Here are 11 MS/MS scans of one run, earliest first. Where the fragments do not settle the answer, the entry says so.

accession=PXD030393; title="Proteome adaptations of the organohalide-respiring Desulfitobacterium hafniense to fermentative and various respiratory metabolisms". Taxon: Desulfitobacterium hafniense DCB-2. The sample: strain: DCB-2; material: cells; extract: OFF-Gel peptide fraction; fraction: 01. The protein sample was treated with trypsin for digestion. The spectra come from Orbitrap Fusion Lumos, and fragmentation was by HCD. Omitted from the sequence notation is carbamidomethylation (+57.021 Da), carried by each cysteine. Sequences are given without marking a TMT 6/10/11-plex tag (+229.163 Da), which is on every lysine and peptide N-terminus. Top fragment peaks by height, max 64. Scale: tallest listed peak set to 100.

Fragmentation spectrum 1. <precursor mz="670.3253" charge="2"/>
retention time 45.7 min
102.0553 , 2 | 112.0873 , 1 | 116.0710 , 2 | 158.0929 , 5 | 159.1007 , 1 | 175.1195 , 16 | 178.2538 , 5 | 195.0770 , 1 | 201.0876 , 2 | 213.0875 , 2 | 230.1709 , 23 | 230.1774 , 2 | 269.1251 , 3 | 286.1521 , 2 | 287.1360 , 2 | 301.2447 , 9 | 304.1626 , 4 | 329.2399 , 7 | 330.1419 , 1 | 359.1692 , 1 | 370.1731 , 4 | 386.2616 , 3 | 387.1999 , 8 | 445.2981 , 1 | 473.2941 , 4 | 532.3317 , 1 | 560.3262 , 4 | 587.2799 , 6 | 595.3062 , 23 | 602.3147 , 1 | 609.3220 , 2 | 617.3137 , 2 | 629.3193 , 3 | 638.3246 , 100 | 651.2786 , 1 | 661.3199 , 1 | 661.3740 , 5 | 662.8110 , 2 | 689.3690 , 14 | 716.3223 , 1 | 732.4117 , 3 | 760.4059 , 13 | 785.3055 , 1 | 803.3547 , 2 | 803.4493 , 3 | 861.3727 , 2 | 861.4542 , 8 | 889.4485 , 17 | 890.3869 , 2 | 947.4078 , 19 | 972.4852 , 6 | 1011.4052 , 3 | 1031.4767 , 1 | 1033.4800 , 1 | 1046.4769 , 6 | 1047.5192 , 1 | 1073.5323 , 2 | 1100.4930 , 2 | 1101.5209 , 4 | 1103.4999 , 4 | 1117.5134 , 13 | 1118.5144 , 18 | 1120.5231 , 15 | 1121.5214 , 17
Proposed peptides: no confident match

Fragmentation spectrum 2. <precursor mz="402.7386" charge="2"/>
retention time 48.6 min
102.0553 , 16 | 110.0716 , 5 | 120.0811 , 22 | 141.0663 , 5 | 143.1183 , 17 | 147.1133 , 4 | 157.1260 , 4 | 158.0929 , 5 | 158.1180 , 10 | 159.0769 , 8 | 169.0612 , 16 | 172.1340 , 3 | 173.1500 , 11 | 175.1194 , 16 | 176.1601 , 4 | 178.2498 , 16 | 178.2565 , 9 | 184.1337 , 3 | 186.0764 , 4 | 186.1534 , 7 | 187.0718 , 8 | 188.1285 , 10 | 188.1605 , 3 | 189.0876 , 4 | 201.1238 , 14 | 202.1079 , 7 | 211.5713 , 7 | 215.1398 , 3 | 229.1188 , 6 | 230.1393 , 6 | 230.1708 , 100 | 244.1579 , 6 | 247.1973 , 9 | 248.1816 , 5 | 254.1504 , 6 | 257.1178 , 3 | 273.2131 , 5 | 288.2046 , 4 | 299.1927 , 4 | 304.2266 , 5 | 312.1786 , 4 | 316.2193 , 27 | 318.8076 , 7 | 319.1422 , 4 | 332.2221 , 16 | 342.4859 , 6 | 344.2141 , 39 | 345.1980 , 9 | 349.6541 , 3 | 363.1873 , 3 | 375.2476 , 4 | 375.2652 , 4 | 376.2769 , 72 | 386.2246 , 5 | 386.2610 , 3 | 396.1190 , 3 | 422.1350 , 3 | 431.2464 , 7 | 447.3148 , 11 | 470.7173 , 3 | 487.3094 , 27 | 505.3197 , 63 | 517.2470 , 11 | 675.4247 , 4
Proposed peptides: no peptide assigned

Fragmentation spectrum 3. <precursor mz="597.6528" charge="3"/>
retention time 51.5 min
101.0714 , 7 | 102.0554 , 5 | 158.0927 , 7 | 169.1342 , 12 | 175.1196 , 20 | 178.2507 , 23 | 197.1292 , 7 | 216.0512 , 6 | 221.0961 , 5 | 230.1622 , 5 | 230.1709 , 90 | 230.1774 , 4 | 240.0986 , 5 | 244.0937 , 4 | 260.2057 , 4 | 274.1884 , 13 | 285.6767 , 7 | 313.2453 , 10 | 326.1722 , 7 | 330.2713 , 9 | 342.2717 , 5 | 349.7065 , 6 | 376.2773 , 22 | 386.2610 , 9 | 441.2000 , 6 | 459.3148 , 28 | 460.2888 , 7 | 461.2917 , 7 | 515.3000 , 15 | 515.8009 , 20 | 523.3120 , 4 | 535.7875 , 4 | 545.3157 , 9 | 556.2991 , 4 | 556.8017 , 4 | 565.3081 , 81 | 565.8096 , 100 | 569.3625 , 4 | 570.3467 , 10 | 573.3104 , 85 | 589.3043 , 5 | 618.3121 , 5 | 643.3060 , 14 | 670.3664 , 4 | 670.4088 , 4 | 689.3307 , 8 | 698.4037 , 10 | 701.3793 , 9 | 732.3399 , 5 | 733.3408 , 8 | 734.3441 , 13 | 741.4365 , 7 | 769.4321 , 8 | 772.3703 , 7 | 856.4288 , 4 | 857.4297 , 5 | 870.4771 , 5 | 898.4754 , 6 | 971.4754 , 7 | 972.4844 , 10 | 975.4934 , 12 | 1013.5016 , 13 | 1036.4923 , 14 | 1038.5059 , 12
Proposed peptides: none found

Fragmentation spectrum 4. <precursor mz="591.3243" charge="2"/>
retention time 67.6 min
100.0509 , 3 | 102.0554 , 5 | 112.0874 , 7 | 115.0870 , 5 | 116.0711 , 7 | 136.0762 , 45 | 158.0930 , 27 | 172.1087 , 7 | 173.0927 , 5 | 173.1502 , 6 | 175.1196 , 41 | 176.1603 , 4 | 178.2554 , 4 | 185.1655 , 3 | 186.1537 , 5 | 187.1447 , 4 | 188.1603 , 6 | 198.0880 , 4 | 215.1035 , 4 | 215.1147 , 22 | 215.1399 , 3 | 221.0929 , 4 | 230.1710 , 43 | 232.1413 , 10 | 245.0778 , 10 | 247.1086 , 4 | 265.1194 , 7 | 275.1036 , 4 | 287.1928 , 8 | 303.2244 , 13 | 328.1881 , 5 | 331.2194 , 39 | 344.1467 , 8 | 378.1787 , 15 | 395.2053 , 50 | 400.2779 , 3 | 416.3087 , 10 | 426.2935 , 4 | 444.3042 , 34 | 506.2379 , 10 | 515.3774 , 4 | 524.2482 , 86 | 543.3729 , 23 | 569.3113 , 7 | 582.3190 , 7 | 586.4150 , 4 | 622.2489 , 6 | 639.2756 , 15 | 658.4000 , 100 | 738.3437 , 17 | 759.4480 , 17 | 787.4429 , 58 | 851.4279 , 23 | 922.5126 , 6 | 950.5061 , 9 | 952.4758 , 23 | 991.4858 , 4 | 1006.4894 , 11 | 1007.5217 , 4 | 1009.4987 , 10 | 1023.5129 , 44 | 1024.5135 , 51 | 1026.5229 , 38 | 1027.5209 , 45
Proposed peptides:
1) TDEIVYGR (doubtful, 25%)
Fragment annotation: 102.0554 immonium E; 112.0874 immonium R-NH3; 136.0762 immonium Y; 158.0930 y1-NH3; 175.1196 y1; 215.1147 y2-NH3; 230.1710 cleaved tag; 232.1413 y2; 303.2244 a1; 331.2194 b1; 378.1787 y3-NH3; 395.2053 y3; 582.3190 parent-H2O²⁺; 759.4480 a5; 787.4429 b5; 851.4279 y7; 922.5126 a6; 950.5061 b6; 1007.5217 b7

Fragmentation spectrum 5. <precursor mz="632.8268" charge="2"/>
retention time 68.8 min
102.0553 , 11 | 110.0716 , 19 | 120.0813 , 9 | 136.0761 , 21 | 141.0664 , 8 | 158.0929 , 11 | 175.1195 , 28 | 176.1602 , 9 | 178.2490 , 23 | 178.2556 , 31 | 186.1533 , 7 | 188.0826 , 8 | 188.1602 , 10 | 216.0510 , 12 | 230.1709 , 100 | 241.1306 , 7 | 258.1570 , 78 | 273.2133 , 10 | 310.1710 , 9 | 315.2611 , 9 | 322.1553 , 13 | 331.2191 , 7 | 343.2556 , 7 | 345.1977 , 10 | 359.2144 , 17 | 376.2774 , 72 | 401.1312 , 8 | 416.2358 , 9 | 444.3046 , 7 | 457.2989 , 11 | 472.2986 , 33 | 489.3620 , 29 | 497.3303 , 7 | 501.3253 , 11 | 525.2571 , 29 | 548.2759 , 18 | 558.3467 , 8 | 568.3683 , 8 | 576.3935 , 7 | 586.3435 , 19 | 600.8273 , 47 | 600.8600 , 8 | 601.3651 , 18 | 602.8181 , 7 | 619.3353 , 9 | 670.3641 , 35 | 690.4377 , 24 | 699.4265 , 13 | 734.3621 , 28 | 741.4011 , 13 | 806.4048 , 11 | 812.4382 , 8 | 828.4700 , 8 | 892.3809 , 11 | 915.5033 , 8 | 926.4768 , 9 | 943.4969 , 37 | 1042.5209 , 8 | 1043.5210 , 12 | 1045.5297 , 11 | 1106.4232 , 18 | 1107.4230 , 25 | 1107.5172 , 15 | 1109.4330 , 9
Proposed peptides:
1) INELEDM(+15.99)R (fairly confident, 95%)
PTMs: oxidation on M7
Mass error: +4.6 ppm
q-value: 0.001
Fragment annotation: 102.0553 immonium E; 158.0929 y1-NH3; 175.1195 y1; 230.1709 cleaved tag; 258.1570 y2-CH4SO; 315.2611 a1; 322.1553 y2; 343.2556 b1; 457.2989 b2; 558.3467 a3; 586.3435 b3; 600.8273 parent-CH4SO²⁺; 699.4265 b4; 828.4700 b5; 915.5033 a6; 926.4768 b6-NH3; 943.4969 b6

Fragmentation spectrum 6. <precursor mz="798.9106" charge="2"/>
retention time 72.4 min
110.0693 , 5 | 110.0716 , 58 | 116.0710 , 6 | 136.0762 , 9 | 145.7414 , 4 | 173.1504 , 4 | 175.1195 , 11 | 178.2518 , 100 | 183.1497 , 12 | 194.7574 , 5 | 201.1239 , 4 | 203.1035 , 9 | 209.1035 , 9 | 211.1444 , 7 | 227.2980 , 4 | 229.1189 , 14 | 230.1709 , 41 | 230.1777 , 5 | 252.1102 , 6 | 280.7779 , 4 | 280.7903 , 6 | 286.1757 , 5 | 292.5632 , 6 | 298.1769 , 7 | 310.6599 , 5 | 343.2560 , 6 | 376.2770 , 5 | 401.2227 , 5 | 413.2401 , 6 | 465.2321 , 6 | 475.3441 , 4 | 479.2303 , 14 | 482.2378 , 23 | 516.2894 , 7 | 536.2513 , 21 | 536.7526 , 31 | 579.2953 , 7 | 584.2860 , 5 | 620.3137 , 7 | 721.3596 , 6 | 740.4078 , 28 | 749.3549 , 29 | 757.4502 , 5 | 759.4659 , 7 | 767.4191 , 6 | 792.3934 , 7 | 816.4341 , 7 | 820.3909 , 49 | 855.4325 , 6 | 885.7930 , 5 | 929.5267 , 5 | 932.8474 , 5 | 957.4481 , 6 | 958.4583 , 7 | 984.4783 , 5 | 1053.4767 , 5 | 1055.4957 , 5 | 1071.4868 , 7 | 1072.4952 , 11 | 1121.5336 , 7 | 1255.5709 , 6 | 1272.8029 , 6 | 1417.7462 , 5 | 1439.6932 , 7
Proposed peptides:
1) SSSEEAHNLPISP (fairly confident, 90%)
PTMs: only the fixed ones
Mass error: +4.5 ppm
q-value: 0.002
Fragment annotation: 110.0716 immonium H; 116.0710 y1; 203.1035 y2; 230.1709 cleaved tag; 298.1769 y3-H2O; 413.2401 y4; 479.2303 b7²⁺; 536.2513 b8²⁺; 584.2860 b9-NH3²⁺; 620.3137 b4; 721.3596 a5; 749.3549 b5; 792.3934 a6; 820.3909 b6; 957.4481 b7; 958.4583 b7 13C; 1053.4767 b8-H2O; 1071.4868 b8

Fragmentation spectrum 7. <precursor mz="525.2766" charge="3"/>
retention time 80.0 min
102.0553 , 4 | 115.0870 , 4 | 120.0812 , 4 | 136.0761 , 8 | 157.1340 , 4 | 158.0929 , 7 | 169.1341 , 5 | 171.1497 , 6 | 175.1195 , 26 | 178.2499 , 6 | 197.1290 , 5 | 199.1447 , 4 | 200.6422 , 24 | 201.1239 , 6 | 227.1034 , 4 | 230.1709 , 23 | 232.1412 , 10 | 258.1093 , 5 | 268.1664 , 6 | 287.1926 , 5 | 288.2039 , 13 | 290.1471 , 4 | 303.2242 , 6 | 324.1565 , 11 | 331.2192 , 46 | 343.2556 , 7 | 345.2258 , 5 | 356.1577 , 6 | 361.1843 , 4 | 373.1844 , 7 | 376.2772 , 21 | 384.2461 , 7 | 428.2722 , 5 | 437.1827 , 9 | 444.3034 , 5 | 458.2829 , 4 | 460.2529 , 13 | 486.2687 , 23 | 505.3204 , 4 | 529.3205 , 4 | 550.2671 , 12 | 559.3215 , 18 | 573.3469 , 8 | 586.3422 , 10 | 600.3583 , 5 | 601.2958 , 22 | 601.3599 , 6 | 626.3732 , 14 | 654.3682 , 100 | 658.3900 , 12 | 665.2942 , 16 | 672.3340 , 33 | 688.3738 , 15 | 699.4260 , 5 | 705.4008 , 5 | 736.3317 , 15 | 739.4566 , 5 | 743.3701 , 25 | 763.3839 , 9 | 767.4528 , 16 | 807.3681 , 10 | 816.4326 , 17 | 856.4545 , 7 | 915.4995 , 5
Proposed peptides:
1) TPPELAADIM(+15.99)DR (confident, 99%)
PTMs: oxidation on M10
Mass error: +3.8 ppm
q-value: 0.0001
Fragment annotation: 102.0553 immonium E; 158.0929 y1-NH3; 175.1195 y1; 230.1709 cleaved tag; 258.1093 internal-AAD; 290.1471 y2; 303.2242 a1; 324.1565 internal-PPE; 331.2192 b1; 373.1844 y3-CH4SO; 428.2722 b2; 437.1827 y3; 486.2687 y4-CH4SO; 550.2671 y4; 601.2958 y5-CH4SO; 626.3732 a4; 654.3682 b4; 665.2942 y5; 672.3340 y6-CH4SO; 736.3317 y6; 739.4566 a5; 743.3701 y7-CH4SO; 767.4528 b5; 807.3681 y7; 856.4545 y8-CH4SO

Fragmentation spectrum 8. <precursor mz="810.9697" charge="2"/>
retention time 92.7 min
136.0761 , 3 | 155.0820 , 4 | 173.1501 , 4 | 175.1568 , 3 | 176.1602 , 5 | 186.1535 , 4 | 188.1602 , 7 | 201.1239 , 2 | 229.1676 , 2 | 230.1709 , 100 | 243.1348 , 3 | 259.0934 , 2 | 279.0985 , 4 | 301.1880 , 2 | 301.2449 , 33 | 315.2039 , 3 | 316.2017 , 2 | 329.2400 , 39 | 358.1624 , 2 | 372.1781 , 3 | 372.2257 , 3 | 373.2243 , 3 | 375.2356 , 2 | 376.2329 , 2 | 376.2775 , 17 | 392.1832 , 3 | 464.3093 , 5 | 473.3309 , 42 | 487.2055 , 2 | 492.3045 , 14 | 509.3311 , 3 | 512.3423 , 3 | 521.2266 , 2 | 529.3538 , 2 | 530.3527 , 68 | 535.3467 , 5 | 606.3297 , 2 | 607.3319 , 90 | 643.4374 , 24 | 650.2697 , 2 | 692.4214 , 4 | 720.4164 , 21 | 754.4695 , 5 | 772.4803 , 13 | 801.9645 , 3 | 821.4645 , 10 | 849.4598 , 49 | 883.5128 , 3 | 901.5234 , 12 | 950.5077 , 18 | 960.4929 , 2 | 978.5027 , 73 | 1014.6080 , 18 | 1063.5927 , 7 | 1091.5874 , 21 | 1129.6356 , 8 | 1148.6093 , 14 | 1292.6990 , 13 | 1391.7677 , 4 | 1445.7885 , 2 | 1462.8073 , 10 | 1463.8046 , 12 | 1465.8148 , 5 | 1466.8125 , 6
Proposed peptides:
1) VYDLEEIGPK (confident, 99%)
PTMs: only the fixed ones
Mass error: +4.5 ppm
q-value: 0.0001
Fragment annotation: 136.0761 immonium Y; 155.0820 internal-GP; 230.1709 cleaved tag; 243.1348 internal-LE; 259.0934 internal-EE; 279.0985 internal-YD; 301.2449 a1; 329.2400 b1; 358.1624 internal-DLE; 372.1781 internal-LEE; 376.2775 y1; 392.1832 internal-YDL; 464.3093 a2; 473.3309 y2; 487.2055 internal-DLEE; 492.3045 b2; 512.3423 y3-H2O; 521.2266 internal-YDLE; 530.3527 y3; 607.3319 b3; 643.4374 y4; 692.4214 a4; 720.4164 b4; 754.4695 y5-H2O; 772.4803 y5; 801.9645 parent-H2O²⁺; 821.4645 a5; 849.4598 b5; 883.5128 y6-H2O; 901.5234 y6; 950.5077 a6; 960.4929 b6-H2O; 978.5027 b6; 1014.6080 y7; 1063.5927 a7; 1091.5874 b7; 1129.6356 y8; 1148.6093 b8; 1292.6990 y9

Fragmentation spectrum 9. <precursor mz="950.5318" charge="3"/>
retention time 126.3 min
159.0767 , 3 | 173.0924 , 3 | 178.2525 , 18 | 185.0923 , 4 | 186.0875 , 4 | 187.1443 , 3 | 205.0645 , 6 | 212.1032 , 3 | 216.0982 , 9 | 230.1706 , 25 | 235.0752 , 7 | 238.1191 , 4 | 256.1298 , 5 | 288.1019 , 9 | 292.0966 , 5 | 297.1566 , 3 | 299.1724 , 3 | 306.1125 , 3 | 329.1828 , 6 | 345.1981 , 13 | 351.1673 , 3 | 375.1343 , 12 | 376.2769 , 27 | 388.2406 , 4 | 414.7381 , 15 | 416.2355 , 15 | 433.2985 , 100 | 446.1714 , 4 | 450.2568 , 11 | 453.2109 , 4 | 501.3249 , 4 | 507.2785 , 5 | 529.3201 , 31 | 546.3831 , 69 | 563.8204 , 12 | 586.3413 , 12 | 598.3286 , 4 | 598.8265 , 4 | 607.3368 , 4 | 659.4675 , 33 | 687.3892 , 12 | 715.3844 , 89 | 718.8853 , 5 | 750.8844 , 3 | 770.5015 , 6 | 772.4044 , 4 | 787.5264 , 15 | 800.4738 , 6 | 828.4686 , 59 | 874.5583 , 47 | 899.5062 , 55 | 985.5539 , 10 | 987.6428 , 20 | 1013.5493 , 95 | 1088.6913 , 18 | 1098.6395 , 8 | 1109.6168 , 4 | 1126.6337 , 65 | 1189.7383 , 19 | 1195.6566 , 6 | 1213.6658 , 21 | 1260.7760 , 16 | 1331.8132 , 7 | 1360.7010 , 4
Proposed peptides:
1) DAIGEIANISM(+15.99)GTAATTLSQLLGK (confident, 99%)
PTMs: oxidation on M11
Mass error: +4.0 ppm
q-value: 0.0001
Fragment annotation: 159.0767 internal-GT; 173.0924 internal-TA; 186.0875 internal-AN; 205.0645 internal-M(+15.99)G; 216.0982 internal-SQ; 230.1706 cleaved tag; 235.0752 internal-SM(+15.99); 288.1019 internal-M(+15.99)GT-H2O; 292.0966 internal-SM(+15.99)G; 299.1724 internal-IAN; 306.1125 internal-M(+15.99)GT; 329.1828 internal-LSQ; 345.1981 b1; 376.2769 y1; 388.2406 a2; 416.2355 b2; 433.2985 y2; 501.3249 a3; 529.3201 b3; 546.3831 y3; 586.3413 b4; 659.4675 y4; 687.3892 a5; 715.3844 b5; 770.5015 y5-NH3; 787.5264 y5; 800.4738 a6; 828.4686 b6; 874.5583 y6; 899.5062 b7; 985.5539 a8; 987.6428 y7; 1013.5493 b8; 1088.6913 y8; 1098.6395 a9; 1109.6168 b9-NH3; 1126.6337 b9; 1189.7383 y9; 1195.6566 b10-H2O; 1213.6658 b10; 1260.7760 y10; 1331.8132 y11; 1360.7010 b11

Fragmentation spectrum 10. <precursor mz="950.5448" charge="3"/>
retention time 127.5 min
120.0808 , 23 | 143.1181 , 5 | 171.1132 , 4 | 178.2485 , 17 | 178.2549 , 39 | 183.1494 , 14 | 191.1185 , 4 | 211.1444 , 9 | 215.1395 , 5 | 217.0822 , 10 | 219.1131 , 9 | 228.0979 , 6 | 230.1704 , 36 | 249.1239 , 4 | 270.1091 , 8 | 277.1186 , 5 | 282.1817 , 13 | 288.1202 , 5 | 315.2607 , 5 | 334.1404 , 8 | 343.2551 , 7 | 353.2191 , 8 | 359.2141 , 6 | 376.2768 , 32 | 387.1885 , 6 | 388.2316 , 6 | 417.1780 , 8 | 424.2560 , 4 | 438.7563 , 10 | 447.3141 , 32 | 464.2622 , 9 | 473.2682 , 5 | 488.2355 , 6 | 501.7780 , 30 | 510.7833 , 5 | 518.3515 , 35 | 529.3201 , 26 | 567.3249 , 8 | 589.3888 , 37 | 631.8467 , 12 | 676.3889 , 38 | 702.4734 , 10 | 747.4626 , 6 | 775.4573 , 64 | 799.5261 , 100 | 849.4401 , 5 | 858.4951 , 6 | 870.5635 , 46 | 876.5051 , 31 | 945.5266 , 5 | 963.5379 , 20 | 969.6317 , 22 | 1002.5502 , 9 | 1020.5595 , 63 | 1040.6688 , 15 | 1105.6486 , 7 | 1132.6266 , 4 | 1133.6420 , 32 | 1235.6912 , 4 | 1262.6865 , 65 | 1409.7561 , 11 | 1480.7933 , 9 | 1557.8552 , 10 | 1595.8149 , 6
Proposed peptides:
1) EGIFVTSGLEFADTLAVAPIAAAK (confident, 99%)
PTMs: only the fixed ones
Mass error: +4.7 ppm
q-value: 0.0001
Fragment annotation: 120.0808 immonium F; 143.1181 internal-GI-CO; 171.1132 internal-GI; 183.1494 internal-PI-CO; 191.1185 internal-FA-CO; 211.1444 internal-PI; 215.1395 internal-TL; 217.0822 internal-DT; 219.1131 internal-FA; 230.1704 cleaved tag; 249.1239 internal-EF-CO; 270.1091 internal-ADT-H2O; 277.1186 internal-EF; 282.1817 internal-API; 288.1202 internal-ADT; 334.1404 internal-FAD; 353.2191 internal-APIA; 359.2141 b1; 376.2768 y1; 387.1885 internal-SGLE; 424.2560 internal-PIAAA; 447.3141 y2; 518.3515 y3; 529.3201 b3; 589.3888 y4; 676.3889 b4; 702.4734 y5; 747.4626 a5; 775.4573 b5; 799.5261 y6; 858.4951 b6-H2O; 870.5635 y7; 876.5051 b6; 945.5266 b7-H2O; 963.5379 b7; 969.6317 y8; 1002.5502 b8-H2O; 1020.5595 b8; 1040.6688 y9; 1105.6486 a9; 1133.6420 b9; 1262.6865 b10; 1409.7561 b11; 1480.7933 b12; 1595.8149 b13

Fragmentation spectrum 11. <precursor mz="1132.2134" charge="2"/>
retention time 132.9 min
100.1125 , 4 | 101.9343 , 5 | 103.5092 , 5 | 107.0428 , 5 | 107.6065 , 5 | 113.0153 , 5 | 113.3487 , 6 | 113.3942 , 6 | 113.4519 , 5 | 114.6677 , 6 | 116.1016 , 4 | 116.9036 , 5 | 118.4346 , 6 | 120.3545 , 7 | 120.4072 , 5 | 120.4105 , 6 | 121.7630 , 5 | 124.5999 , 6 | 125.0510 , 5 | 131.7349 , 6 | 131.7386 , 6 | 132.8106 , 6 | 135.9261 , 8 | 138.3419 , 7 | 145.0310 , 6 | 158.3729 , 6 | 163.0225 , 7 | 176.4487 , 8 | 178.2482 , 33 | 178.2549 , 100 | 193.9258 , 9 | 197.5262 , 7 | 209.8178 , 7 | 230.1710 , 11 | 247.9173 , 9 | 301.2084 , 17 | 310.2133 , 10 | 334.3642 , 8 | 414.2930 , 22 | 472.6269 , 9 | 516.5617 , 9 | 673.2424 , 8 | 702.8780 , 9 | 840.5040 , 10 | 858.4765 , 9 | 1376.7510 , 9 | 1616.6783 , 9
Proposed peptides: unidentified